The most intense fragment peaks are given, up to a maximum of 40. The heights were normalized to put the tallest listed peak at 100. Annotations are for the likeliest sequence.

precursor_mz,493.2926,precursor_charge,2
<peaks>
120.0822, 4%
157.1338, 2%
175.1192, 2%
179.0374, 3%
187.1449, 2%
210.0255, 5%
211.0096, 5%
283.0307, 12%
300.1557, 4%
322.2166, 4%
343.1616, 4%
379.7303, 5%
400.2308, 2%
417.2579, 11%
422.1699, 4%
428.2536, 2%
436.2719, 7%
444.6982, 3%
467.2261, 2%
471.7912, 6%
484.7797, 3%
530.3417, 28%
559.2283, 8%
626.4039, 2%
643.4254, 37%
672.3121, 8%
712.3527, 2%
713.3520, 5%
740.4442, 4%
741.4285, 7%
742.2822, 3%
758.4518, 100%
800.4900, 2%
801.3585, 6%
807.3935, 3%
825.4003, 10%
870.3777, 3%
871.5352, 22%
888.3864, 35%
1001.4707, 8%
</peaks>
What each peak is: y1 at 175.1192, y5^2 at 322.2166, b3 at 343.1616, y6^2 at 379.7303, y3-17 at 400.2308, y3 at 417.2579, y7^2 at 436.2719, prec-17^2 at 484.7797, y4 at 530.3417, y5-17 at 626.4039, y5 at 643.4254, y6-18 at 740.4442, y6-17 at 741.4285, y6 at 758.4518, y7 at 871.5352
Sequence: [+43.0058]-ALDLINKR
Chance of being right: 85%
Mods: carbamylation on the N-terminus
Molecular formula: C42H76N14O13
Calculated monoisotopic mass: 984.5716 Da
Backbone bonds with an ion: 6 of 7
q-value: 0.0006
Protein: Histidine-rich glycoprotein (HRG, P04196)
Protein positions: 34-41
Taxon: Homo sapiens
Measured neutral mass: 984.571 Da
Order not fixed by the main ion series: N6-K7

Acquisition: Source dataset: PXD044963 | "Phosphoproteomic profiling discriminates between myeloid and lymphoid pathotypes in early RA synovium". Taxonomy: Homo sapiens. Sample details: material: synovial tissue biopsy; clinical group: rheumatoid arthritis, myeloid pathotype; treatment: none (treatment-naive); extract: total proteome. Digested with trypsin. MS instrument: Q Exactive.